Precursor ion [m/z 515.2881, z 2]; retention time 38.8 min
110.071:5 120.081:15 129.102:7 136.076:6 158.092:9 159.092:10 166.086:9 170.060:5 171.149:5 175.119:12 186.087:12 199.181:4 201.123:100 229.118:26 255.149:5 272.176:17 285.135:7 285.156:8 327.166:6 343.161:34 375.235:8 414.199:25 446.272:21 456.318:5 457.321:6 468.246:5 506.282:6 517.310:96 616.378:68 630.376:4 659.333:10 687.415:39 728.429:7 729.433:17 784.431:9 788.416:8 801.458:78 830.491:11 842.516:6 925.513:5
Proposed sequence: DINAVAASLR (0.99)
Modifications: none | Precursor error: +0.2 ppm | Intensity explained: 75% | Backbone bonds with an ion: 7 of 9 | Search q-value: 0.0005 | Source protein: eIF5-mimic protein 2 (BZW1, Q7L1Q6) | Species: Homo sapiens | Observed mass: 1028.562 Da
Identified fragments: {"y1-NH3": 158.092, "y1": 175.119, "internal NA": 186.087, "a2": 201.123, "b2": 229.118, "internal NAV": 285.156, "b3": 343.161, "y3": 375.235, "b4": 414.199, "y4": 446.272, "prec-H2O^2": 506.282, "y5": 517.310, "y6": 616.378, "y7": 687.415, "y8-NH3": 784.431, "y8": 801.458}

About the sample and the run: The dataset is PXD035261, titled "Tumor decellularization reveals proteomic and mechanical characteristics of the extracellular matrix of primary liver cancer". The sample was taken from Homo sapiens. The protease here was trypsin. Acquisition: HCD on Orbitrap Fusion Lumos.